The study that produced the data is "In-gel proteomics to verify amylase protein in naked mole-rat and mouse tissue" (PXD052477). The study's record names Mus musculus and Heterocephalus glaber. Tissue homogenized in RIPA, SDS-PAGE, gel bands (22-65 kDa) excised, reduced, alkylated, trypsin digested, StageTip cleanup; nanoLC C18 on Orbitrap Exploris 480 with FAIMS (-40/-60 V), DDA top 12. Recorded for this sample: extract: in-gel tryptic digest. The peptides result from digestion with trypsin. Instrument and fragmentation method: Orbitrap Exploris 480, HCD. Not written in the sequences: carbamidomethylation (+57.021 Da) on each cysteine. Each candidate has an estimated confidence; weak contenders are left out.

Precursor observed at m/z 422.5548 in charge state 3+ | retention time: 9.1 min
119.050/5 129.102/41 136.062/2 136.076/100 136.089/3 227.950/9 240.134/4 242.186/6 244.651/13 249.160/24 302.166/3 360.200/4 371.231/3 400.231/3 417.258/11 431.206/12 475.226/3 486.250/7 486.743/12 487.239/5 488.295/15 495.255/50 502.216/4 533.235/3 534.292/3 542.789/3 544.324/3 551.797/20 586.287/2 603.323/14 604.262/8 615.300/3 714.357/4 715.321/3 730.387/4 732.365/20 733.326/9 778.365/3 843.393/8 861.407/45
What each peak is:
y3 417.258
y4 488.295
y4^2 244.651
y5 603.323
y5^2 302.166
y6 732.365
y7 861.407
y7^2 431.206
y8^2 495.255
y9^2 551.797
b4 534.292
b6 778.365
y1-H2O 129.102
y3-NH3 400.231
y6-H2O 714.357
y7-H2O 843.393
y8-H2O^2 486.250
y8-NH3^2 486.743
y9-H2O^2 542.789
a2 249.160
internal LK 242.186
internal LKE 371.231
internal KEED 502.216
Y immonium 136.076
Potential peptides:
1. YLKEEDANRK (99%)
PTMs: none | Elemental formula: C54H88N16O19 | Calculated mass: 1264.6412 Da | Mass error: +1.1 ppm | Matched intensity: 86% | Backbone bonds with an ion: 7 of 9 | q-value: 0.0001 | Precursor neutral mass: 1264.643 Da | Order not shown by the fragments: N8-K10